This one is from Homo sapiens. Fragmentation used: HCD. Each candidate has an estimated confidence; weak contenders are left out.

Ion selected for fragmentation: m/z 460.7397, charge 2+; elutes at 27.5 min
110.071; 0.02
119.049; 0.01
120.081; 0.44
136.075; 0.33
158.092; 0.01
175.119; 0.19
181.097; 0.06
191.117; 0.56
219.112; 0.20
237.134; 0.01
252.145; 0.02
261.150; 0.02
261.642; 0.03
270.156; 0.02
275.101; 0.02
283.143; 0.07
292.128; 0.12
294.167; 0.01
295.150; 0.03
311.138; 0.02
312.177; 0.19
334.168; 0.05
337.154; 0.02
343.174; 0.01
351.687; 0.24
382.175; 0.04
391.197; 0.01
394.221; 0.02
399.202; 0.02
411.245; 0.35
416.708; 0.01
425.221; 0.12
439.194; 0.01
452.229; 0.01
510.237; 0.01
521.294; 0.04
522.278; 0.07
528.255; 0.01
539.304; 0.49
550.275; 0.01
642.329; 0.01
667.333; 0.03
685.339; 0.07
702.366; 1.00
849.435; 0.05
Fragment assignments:
175.12: y1
312.18: y2
411.25: y3
539.30: y4
270.16: y4++
702.37: y5
351.69: y5++
849.44: y6
425.22: y6++
219.11: b2
382.18: b3
510.24: b4
158.09: y1-NH3
294.17: y2-H2O
295.15: y2-NH3
394.22: y3-NH3
521.29: y4-H2O
522.28: y4-NH3
261.64: y4-NH3++
685.34: y5-NH3
343.17: y5-NH3++
416.71: y6-NH3++
191.12: a2
452.23: prec-NH3++
237.13: int VH
283.14: int FY-CO
292.13: int YQ
311.14: int FY
391.20: int YQV
439.19: int FYQ
528.26: int YQVH
110.07: imm. H
120.08: imm. F
136.08: imm. Y
Best candidate: AFYQVHR, secure, 99%
Mods: none; Theoretical neutral mass: 919.4664 Da; Error: -1.7 ppm; Explained intensity: 95%; Measured neutral mass: 919.465 Da; Residues whose order the peaks leave open: none